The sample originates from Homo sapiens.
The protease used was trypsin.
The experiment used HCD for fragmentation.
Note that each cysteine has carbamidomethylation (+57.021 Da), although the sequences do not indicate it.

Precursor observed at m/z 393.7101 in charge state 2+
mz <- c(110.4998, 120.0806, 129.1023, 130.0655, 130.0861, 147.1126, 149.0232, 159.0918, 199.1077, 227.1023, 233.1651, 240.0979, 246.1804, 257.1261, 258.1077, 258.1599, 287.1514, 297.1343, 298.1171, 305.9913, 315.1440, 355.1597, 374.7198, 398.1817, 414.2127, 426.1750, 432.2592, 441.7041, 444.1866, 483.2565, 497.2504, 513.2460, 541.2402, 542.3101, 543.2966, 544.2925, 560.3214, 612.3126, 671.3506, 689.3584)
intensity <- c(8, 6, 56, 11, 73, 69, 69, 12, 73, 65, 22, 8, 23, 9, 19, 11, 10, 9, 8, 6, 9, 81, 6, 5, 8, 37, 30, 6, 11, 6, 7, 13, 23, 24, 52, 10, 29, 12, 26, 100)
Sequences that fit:
1) PEQWVK, probability 99%
Monoisotopic mass: 785.4072 Da | Error: -2.0 ppm | Share of listed intensity explained: 80% | Bonds covered: 5 of 5 | Order taken from the database: none
Peak assignments: 689.36 is y5, 355.16 is b3, 130.09 is y1-NH3, 199.11 is a2, 147.11 is y1, 227.10 is b2, 129.10 is y1-H2O, 543.30 is y4-NH3, 426.18 is internal EQW-H2O, 432.26 is y3, 560.32 is y4, 671.35 is y5-H2O, 542.31 is y4-H2O, 541.24 is b4, 246.18 is y2, 258.11 is internal EQ, 513.25 is a4, 159.09 is immonium W, 444.19 is internal EQW, 287.15 is internal QW-CO, 315.14 is internal QW, 240.10 is internal EQ-H2O, 414.21 is internal QWV